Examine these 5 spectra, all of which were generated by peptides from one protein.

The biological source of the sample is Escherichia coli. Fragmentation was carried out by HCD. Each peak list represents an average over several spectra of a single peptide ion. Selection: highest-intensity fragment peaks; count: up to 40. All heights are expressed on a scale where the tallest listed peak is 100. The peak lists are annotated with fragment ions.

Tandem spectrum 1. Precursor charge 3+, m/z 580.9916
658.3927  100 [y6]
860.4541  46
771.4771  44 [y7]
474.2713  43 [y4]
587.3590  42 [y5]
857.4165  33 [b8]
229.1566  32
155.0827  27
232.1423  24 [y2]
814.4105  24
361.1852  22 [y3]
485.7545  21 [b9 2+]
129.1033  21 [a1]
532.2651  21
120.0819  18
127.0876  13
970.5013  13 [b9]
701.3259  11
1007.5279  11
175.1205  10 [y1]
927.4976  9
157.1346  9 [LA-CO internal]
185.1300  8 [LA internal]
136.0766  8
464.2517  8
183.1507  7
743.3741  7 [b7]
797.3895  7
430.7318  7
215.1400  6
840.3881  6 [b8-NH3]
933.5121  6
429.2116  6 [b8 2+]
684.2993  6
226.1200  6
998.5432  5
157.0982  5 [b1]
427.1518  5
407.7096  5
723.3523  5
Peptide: (carb)-LKGNTGENLLALLEGR
Assignment confidence: 98%

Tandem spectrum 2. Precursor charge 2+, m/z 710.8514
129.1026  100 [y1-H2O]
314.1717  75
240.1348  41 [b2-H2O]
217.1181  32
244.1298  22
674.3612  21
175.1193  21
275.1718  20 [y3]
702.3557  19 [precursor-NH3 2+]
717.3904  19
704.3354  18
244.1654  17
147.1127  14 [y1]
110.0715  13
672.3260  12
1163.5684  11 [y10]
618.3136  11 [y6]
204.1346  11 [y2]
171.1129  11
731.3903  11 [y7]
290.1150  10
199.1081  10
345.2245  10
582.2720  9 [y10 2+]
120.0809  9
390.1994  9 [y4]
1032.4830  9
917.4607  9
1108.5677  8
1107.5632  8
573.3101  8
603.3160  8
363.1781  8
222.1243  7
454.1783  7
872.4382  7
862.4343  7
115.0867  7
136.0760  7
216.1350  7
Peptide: EKPTW(triox)LEVDAGK
Assignment confidence: 99%

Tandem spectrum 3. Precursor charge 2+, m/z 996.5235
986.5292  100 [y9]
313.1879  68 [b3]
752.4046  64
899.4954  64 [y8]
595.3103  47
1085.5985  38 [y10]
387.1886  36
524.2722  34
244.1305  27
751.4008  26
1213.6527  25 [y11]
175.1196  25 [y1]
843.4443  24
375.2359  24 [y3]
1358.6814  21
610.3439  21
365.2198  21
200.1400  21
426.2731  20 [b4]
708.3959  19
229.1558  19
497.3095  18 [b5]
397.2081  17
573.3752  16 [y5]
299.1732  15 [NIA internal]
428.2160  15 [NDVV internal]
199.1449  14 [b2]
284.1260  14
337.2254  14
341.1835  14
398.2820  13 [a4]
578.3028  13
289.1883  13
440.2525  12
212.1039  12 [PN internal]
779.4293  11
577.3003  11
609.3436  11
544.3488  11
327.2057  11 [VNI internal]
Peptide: VVNIASY(diox)QVSPNDVVSIR
Assignment confidence: 99%

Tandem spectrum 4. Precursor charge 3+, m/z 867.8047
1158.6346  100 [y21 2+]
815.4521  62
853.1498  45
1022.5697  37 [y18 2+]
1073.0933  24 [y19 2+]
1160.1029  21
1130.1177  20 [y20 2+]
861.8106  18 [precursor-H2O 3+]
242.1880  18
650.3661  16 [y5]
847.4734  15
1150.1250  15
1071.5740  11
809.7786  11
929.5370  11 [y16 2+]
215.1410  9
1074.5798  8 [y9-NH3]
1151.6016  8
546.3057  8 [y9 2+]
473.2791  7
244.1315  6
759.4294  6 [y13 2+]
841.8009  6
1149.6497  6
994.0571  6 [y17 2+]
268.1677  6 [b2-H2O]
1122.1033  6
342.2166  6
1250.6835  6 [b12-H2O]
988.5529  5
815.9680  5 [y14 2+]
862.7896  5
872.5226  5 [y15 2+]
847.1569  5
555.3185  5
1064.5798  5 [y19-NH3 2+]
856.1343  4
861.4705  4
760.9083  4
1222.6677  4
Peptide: LK(co2)GNTGENLLALLEGRLDNVVYR
Assignment confidence: 99%

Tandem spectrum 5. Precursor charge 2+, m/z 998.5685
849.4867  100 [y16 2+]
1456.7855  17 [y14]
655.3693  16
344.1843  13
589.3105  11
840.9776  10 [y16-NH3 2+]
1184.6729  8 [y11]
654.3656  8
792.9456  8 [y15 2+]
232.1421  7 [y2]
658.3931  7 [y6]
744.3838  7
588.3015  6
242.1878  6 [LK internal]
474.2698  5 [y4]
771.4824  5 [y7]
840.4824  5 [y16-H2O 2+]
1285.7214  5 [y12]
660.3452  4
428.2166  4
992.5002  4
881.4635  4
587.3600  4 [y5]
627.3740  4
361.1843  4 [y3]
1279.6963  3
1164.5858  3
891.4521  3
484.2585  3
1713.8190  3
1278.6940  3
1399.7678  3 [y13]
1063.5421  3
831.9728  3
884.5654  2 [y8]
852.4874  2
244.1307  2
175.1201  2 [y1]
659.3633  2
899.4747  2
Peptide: AARLKGNTGENLLALLEGR
Assignment confidence: 99%

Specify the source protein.
Small ribosomal subunit protein uS4 (rpsD, P0A7V8).

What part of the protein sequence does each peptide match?
AARLKGNTGENLLALLEGR (79-97), LKGNTGENLLALLEGR (82-97), LKGNTGENLLALLEGRLDNVVYR (82-104), VVNIASYQVSPNDVVSIR (129-146), EKPTWLEVDAGK (166-177).

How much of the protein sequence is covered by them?
A total of 56 of 206 residues (27%).